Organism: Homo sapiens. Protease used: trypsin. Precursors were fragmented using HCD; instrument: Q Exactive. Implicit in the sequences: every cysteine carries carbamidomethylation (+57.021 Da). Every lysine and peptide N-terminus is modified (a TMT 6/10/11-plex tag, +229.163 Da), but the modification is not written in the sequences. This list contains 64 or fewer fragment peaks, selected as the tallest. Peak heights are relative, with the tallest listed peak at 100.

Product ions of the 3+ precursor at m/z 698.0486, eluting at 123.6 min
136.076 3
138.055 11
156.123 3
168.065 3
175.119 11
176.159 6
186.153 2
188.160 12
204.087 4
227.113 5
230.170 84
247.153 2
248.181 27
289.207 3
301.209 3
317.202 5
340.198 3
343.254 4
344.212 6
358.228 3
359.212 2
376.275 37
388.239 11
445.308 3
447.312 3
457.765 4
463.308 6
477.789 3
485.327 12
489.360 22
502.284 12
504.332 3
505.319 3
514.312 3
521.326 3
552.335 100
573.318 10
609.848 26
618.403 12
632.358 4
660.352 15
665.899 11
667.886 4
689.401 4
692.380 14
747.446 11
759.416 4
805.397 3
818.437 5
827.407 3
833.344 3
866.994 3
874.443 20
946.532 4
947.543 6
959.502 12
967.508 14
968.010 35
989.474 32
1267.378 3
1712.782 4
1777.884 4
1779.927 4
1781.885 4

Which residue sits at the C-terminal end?
Lysine (K)

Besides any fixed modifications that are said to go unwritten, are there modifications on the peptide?
No reportable modification.

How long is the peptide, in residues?
15 residues in total.

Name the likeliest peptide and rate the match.
SANASVDDSRLEELK
Confidence in the match: 99%
Close rivals: none

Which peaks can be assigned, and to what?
{"cleaved tag": 230.170, "a1": 289.207, "b1": 317.202, "y1": 376.275, "b2": 388.239, "y2": 489.360, "b3": 502.284, "y7^2": 552.335, "b4": 573.318, "y8^2": 609.848, "y3": 618.403, "a5": 632.358, "b5": 660.352, "y4": 747.446, "b6": 759.416, "b7": 874.443, "b8": 989.474}

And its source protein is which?
Ubiquitin-like modifier-activating enzyme 1 (UBA1, P22314), residues 816 to 830.

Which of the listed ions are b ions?
b1, b2, b3, b4, b5, b6, b7 and b8.

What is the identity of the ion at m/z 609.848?
m/z 609.848 is due to y8^2, that is, the last 8 residues (DSRLEELK), charge 2+.

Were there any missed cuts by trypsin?
Yes, 1: after R10.